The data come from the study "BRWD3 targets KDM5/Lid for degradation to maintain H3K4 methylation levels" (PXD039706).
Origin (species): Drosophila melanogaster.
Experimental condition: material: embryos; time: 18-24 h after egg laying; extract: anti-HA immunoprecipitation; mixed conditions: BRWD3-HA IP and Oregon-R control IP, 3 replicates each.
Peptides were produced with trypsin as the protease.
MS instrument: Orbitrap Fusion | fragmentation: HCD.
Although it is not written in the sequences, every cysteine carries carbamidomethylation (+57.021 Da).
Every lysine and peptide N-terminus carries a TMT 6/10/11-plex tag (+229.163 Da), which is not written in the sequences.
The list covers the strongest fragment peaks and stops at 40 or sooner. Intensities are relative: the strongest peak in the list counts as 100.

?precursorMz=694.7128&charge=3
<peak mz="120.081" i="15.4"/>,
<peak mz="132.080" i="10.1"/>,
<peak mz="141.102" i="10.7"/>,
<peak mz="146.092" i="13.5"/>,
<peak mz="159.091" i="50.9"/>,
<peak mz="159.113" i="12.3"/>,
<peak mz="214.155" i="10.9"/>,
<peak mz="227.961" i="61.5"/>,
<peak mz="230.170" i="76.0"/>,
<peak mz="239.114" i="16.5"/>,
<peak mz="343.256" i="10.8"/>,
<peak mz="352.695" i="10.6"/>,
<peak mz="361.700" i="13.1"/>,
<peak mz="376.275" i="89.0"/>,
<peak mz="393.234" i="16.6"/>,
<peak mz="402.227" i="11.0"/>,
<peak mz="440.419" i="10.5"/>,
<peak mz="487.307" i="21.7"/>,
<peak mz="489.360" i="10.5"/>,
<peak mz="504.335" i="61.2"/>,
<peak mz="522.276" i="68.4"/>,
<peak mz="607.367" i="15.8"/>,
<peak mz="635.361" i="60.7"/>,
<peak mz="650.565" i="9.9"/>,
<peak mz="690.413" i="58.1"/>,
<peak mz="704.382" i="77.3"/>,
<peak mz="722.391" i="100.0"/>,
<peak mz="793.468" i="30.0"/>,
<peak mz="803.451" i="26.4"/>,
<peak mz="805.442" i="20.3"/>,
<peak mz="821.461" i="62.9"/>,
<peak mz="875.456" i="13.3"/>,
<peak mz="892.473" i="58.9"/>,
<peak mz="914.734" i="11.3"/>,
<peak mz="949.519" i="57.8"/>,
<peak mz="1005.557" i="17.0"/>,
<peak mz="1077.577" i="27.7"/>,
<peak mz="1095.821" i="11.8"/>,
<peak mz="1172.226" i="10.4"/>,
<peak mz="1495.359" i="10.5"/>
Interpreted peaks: 376.28 = y1, 504.34 = y2, 690.41 = y3, 805.44 = y4, 892.47 = y5, 1005.56 = y6, 393.23 = b1, 522.28 = b2, 635.36 = b3, 722.39 = b4, 821.46 = b5, 949.52 = b6, 1077.58 = b7, 487.31 = y2-NH3, 704.38 = b4-H2O, 803.45 = b5-H2O, 607.37 = a3, 793.47 = a5, 159.09 = imm(W), 230.17 = tag ion
Top hit: YEISVQQLSDWQK [0.99]
Modified residues: only the fixed ones; Molecular formula: C89[13C]8H150N20[15N]2O28; Monoisotopic mass: 2081.1199 Da; Mass error: -1.6 ppm; Explained intensity: 78%; Neutral mass: 2081.117 Da; Order taken from the database: none